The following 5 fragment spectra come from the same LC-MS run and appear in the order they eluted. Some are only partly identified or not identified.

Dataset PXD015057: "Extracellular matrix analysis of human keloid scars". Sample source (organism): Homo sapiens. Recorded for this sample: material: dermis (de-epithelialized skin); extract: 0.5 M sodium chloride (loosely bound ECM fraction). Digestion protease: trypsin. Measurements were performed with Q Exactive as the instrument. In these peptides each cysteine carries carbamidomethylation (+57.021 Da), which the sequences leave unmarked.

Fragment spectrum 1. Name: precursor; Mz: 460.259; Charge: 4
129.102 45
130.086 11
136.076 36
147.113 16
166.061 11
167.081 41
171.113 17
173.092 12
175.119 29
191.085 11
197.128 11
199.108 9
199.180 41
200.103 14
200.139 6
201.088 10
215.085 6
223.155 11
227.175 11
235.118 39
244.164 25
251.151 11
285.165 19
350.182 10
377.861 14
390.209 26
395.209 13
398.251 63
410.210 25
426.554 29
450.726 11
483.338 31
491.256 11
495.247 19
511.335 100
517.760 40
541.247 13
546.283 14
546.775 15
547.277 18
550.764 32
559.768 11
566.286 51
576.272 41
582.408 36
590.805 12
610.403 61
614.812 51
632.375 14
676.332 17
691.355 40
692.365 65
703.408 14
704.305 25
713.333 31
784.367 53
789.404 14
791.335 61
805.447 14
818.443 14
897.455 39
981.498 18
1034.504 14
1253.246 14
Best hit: RQLIVPPHLAHGESGAR
How sure: firm
Identified fragments: b4 at 511.335, b3 at 398.251, b5 at 610.403, y8 at 784.367, y12²⁺ at 614.812, y11²⁺ at 566.286, int. LI-CO at 199.180, y6 at 576.272, y10²⁺ at 517.760, int. PH at 235.118, y9 at 897.455, a5 at 582.408, y7 at 713.333, a4 at 483.338, y1 at 175.119, y4 at 390.209, y12³⁺ at 410.210, b2 at 285.165, y10 at 1034.504, y11³⁺ at 377.861, int. HL at 251.151, int. LI at 227.175, int. HL-CO at 223.155, int. VP at 197.128

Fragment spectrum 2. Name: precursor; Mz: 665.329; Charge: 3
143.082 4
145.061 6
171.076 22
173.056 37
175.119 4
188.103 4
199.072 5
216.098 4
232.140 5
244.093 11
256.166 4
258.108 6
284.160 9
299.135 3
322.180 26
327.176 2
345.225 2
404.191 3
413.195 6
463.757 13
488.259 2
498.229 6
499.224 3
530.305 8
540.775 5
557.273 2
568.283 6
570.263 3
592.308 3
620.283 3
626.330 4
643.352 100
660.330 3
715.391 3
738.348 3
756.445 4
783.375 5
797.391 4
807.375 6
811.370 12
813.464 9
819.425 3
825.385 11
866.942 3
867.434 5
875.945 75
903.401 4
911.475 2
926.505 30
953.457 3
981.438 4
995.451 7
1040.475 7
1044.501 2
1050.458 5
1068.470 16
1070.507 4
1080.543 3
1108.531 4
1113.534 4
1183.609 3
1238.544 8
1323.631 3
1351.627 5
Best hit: unknown

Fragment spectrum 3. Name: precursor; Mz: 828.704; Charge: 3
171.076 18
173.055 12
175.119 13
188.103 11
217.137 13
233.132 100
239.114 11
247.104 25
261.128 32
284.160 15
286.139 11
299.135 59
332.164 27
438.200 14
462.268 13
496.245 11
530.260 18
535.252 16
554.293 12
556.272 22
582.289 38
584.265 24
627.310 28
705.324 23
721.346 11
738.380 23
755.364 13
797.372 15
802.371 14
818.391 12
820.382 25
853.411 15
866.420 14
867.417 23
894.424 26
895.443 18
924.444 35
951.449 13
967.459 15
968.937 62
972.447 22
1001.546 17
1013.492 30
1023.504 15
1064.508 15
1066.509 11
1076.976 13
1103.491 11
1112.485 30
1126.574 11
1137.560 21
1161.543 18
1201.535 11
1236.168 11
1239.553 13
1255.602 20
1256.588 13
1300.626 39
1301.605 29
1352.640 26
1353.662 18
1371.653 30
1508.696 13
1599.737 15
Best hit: M[Oxidation]IATDPDDTHAYNVADFESLSR
How sure: firm
Identified fragments: a2 at 233.132, y17²⁺ at 968.937, y11 at 1300.626, y8 at 924.444, b2 at 261.128, y12 at 1371.653, y20²⁺ at 1112.485, b3 at 332.164, y6 at 738.380, y10 at 1137.560, y12-H2O at 1353.662, y7 at 853.411, y9 at 1023.504, y1 at 175.119, y13 at 1508.696, y19²⁺ at 1076.976, y4 at 462.268, int. VAD at 286.139, y6-NH3 at 721.346, y20-H2O²⁺ at 1103.491

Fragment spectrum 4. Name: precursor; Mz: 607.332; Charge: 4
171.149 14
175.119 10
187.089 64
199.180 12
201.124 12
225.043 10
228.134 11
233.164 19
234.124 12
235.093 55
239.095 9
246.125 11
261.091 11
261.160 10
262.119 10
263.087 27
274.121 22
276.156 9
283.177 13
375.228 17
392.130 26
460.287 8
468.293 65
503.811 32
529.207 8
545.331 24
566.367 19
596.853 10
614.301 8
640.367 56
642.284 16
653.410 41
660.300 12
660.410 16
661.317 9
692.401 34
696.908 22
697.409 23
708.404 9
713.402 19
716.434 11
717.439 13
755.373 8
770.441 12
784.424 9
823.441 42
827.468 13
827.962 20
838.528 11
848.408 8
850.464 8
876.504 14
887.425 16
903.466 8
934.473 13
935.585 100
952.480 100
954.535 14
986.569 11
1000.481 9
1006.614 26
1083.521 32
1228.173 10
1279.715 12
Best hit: WTDGSIINFISWAPGKPRPVGK
How sure: good
Identified fragments: y9 at 935.585, y9²⁺ at 468.293, y12²⁺ at 640.367, y6 at 653.410, y10²⁺ at 503.811, y10 at 1006.614, y13²⁺ M+1 at 697.409, y13²⁺ at 696.908, b8 at 887.425, b6-H2O at 642.284, y15²⁺ at 827.468, int. PGK at 283.177, b6 at 660.300, y12 at 1279.715, y14²⁺ at 770.441, y8 at 838.528, y11²⁺ at 596.853, b5-H2O at 529.207, b7-H2O at 755.373

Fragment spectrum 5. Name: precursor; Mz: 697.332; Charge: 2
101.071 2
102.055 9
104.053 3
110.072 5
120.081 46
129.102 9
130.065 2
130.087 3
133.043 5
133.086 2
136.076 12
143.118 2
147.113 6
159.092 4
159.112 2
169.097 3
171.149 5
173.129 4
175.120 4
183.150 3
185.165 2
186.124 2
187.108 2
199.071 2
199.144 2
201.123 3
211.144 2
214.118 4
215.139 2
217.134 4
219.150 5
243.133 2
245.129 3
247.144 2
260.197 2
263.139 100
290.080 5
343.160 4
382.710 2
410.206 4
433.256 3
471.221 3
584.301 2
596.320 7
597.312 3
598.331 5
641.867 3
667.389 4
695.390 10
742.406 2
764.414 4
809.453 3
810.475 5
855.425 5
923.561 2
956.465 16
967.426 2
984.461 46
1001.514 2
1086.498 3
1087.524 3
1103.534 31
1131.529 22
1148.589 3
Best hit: RLYYVCEFPF
How sure: firm
Identified fragments: y2 at 263.139, F immonium at 120.081, b7 at 984.461, a8 at 1103.534, b8 at 1131.529, a7 at 956.465, Y immonium at 136.076, b5 at 695.390, E immonium at 102.055, b4 at 596.320, C(cam) immonium at 133.043, b6 at 855.425, int. CE at 290.080, a5 at 667.389, y3 at 410.206, y2-H2O at 245.129, b3 at 433.256, b7-NH3 at 967.426